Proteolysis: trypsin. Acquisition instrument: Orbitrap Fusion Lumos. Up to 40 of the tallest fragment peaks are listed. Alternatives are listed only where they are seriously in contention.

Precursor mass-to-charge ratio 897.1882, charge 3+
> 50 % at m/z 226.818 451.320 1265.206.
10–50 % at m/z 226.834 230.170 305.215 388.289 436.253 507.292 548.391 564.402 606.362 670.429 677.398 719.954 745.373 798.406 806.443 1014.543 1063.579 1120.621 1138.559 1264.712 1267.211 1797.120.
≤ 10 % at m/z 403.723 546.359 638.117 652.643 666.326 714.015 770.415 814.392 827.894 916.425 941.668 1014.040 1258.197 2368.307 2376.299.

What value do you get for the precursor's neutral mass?
Using (m/z − 1.00728) × 3, the mass is 2688.543 Da.

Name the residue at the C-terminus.
Lysine (K).

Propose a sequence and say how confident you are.
[+304.2071]-MAVAESGMGIVEDK[+304.2071]VIK[+304.2071], 99%

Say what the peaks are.
451.320 y1
436.253 b1
606.362 b3
548.391 y4 2+
806.443 b5
507.292 b2
677.398 b4
670.429 y6 2+
564.402 y2
305.215 whole tag
1063.579 b15 2+
1014.543 b14 2+ isotope
719.954 y7 2+
1138.559 b9
1014.040 b14 2+